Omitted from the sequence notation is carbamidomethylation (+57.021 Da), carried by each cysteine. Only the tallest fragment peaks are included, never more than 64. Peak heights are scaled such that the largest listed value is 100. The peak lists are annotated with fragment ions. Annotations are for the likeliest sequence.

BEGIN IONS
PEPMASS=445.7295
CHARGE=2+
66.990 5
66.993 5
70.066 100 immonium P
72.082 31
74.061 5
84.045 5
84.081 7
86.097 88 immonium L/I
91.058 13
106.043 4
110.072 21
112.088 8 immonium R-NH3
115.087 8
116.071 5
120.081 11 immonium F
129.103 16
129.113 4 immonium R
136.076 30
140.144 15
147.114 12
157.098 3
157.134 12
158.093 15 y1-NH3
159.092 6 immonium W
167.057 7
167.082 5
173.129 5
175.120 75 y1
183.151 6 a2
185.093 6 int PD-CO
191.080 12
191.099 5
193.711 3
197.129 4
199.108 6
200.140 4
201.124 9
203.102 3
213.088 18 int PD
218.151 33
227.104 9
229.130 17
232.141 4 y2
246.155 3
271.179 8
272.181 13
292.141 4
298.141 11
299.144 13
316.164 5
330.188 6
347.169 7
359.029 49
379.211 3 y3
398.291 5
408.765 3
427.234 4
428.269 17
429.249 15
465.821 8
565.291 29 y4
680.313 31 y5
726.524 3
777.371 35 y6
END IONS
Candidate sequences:
1) LPDWFGR (confident)
Mods: none; Chemical formula: C43H59N11O10; Theoretical neutral mass: 889.4446 Da; Intensity explained: 47%; Bond coverage: 6 of 6; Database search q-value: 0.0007; Protein match: Barstar (Barnase inhibitor) (SRIMR7_34495, A0ABY3ZAX6); Order taken from the database: none

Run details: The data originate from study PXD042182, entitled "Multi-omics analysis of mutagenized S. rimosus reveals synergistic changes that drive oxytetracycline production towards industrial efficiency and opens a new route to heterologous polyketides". The sample is from Streptomyces rimosus subsp. rimosus. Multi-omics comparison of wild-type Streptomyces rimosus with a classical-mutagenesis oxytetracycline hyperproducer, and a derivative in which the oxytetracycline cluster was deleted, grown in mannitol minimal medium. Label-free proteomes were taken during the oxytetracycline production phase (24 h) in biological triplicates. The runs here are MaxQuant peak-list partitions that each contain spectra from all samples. Sample conditions: material: cells. The protease used was trypsin. The spectra were recorded on Q Exactive HF. Note that fragments of known charge are reported as if singly charged.